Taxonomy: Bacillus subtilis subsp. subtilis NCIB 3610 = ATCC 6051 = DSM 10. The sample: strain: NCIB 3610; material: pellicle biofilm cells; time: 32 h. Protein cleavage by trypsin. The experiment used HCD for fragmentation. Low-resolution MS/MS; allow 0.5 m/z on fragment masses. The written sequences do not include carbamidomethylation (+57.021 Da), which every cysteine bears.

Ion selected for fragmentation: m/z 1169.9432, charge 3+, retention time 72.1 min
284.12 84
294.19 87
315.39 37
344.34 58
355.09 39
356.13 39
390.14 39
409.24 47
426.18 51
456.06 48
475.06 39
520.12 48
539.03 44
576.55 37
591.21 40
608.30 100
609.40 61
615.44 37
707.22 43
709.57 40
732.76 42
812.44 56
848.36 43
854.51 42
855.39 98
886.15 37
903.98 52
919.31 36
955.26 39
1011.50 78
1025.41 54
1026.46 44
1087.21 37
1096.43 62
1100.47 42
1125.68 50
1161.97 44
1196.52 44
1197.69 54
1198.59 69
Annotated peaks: 294.19: y2; 608.30: y6; 707.22: y7; 854.51: y8; 1125.68: y11; 1196.52: y12; 409.24: b4; 812.44: b8; 1025.41: b11; 1096.43: b12; 1197.69: b13; 1026.46: b11 iso1
Possible sequences:
#1 LPVVNFAAGGVATPADAALMM[+15.9949]QLGADGVFVGSGIFK (0.45)
#2 LPVVNFAAGGVATPADAALM[+15.9949]MQLGADGVFVGSGIFK (0.45)
Protein match: Pyridoxal 5'-phosphate synthase subunit PdxS (pdxS, P37527)
Location: 205-240
Species: Bacillus subtilis